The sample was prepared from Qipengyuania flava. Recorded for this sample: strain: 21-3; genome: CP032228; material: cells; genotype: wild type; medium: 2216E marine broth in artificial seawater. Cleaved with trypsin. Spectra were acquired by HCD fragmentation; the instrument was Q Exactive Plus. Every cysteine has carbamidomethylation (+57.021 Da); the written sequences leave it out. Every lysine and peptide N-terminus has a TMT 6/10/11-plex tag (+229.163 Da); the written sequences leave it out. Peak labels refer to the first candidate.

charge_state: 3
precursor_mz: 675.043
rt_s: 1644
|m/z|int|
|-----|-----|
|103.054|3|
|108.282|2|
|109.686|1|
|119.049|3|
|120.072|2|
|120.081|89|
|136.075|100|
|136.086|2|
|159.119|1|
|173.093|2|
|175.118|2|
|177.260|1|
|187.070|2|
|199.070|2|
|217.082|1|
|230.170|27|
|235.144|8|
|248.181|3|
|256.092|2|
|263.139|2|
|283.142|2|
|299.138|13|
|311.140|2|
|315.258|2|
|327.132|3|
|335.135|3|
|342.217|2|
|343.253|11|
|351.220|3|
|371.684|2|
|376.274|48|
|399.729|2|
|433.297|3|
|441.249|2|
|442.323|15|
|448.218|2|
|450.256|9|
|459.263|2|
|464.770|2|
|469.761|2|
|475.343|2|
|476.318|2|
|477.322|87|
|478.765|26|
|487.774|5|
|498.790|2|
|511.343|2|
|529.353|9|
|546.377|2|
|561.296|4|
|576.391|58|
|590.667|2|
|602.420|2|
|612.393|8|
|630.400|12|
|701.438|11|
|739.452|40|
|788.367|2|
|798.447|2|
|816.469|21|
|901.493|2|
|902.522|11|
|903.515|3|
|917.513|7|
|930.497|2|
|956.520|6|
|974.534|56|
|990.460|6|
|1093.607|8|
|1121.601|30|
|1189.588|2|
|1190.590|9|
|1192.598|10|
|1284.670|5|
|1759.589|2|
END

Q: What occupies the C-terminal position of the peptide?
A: Lysine, written K.

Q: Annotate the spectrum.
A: 376.274 -> y1 +K | 477.322 -> y2 +T | 576.391 -> y3 +V | 739.452 -> y4 +Y | 902.522 -> y5 +Y | 343.253 -> b1 +L | 442.323 -> b2 +V | 529.353 -> b3 +S | 630.400 -> b4 +T | 701.438 -> b5 +A | 816.469 -> b6 +D | 917.513 -> b7 +T | 974.534 -> b8 +G | 1121.601 -> b9 +F | 1284.670 -> b10 +Y | 511.343 -> b3-H2O | 612.393 -> b4-H2O | 798.447 -> b6-H2O | 956.520 -> b8-H2O | 315.258 -> a1 | 1093.607 -> a9 | 173.093 -> internal-TA | 187.070 -> internal-AD | 199.070 -> internal-DT-H2O | 217.082 -> internal-DT | 235.144 -> internal-YV-CO | 263.139 -> internal-YV | 283.142 -> internal-FY-CO | 299.138 -> internal-YY-CO | 311.140 -> internal-FY | 327.132 -> internal-YY | 120.081 -> F immonium | 136.075 -> Y immonium | 230.170 -> tag ion

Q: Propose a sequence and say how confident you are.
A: LVSTADTGFYYVTK
Confidence: confident
Other contenders: none found

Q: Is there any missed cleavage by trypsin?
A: None.